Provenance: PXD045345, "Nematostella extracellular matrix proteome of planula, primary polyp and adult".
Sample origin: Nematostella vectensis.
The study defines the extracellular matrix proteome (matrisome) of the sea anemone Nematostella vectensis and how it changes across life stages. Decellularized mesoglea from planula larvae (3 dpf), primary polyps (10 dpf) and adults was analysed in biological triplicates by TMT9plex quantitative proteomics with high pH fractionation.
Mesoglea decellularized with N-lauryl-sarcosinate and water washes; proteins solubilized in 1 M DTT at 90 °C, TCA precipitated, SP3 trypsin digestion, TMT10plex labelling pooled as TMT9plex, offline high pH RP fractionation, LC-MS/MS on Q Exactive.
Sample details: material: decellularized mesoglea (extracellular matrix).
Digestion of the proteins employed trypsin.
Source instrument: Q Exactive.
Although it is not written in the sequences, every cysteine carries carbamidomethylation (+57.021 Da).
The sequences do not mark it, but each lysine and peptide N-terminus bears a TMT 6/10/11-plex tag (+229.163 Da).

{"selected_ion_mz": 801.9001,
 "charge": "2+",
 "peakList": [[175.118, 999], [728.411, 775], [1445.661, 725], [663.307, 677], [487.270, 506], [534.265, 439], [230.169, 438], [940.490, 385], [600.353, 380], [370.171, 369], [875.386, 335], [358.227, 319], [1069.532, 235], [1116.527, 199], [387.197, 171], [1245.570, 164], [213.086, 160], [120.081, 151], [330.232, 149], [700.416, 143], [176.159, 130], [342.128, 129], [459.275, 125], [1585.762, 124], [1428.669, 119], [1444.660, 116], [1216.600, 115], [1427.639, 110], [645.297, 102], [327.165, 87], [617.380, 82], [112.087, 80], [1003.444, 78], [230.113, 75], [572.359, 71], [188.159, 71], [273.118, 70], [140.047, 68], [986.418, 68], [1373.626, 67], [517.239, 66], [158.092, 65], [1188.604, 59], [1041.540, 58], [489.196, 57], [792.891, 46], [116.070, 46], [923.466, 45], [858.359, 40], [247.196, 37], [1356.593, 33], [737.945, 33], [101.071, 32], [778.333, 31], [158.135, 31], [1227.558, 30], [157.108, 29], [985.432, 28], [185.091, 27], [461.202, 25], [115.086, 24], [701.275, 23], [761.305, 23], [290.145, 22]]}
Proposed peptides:
1) QELQPDEFPDR (0.99)
Elemental formula: C67[13C]4H108N17[15N]O24; Precursor mass error: -2.0 ppm; Share of listed intensity explained: 82%; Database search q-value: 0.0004; Taxon: Nematostella vectensis; Measured neutral mass: 1601.786 Da; Order not shown by the fragments: none
What each peak is:
immonium Q	101.071
immonium R-NH3	112.087
immonium F	120.081
y1-H2O	157.108
y1-NH3	158.092
y1	175.118
internal PD-CO	185.091
internal PD	213.086
tag ion	230.169
y2-NH3	273.118
y2	290.145
a1	330.232
internal PDE	342.128
b1	358.227
y3-NH3	370.171
y3	387.197
a2	459.275
b2	487.270
internal PDEF	489.196
y4-NH3	517.239
y4	534.265
a3	572.359
b3	600.353
y5-H2O	645.297
y5	663.307
a4	700.416
internal PDEFPD	701.275
b4	728.411
y6-NH3	761.305
y6	778.333
precursor-H2O²⁺	792.891
y7-NH3	858.359
y7	875.386
b6-NH3	923.466
b6	940.490
y8-H2O	985.432
y8-NH3	986.418
y8	1003.444
a7	1041.540
b7	1069.532
y9	1116.527
a8	1188.604
b8	1216.600
y10-H2O	1227.558
y10	1245.570
b10	1428.669